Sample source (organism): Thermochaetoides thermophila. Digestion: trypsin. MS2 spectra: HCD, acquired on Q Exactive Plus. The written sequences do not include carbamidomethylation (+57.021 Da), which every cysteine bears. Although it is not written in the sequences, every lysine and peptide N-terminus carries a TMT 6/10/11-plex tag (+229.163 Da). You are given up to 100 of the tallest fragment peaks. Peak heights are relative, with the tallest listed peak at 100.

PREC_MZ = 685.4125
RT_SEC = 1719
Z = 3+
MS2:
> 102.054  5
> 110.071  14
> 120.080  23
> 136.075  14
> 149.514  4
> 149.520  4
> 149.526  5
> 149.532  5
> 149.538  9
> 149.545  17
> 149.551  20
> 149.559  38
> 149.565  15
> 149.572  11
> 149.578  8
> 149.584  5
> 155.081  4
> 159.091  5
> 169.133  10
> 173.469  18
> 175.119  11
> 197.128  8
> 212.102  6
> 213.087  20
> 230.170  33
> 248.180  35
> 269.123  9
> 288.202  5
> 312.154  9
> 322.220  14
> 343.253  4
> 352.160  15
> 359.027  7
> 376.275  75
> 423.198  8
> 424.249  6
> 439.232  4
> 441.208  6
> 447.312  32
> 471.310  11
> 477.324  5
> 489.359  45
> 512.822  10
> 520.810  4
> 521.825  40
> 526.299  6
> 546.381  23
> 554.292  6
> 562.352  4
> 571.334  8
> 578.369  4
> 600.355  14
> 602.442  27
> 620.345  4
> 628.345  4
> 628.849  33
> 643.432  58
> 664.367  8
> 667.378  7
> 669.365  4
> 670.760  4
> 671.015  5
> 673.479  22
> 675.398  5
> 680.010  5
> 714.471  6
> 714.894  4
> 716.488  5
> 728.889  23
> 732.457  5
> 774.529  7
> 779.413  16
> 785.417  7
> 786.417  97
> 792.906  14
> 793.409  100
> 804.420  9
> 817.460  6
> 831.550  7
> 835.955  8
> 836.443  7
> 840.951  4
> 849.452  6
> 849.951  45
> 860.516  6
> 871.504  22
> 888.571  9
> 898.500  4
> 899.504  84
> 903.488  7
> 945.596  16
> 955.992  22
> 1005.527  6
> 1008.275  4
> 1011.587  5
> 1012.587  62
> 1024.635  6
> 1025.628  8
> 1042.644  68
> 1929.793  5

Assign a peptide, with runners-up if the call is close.
#1 AAVEEGILPGGGTALIK - confident, 99%

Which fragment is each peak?
y1 +K: 376.28
y2 +I: 489.36
y3 +L: 602.44
y4 +A: 673.48
y5 +T: 774.53
y6 +G: 831.55
y7 +G: 888.57
y8 +G: 945.60
y9 +P: 1042.64
y9^2: 521.83
y10^2 +L: 578.37
b3 +AAV: 471.31
b4 +E: 600.36
b6 +EG: 786.42
b7 +I: 899.50
b8 +L: 1012.59
y9-18: 1024.64
y9-17: 1025.63
y9-18^2: 512.82
a7: 871.50
internal-PGG: 212.10
internal-PGGG: 269.12
internal-PGGGTA: 441.21
immonium E: 102.05
tag ion: 230.17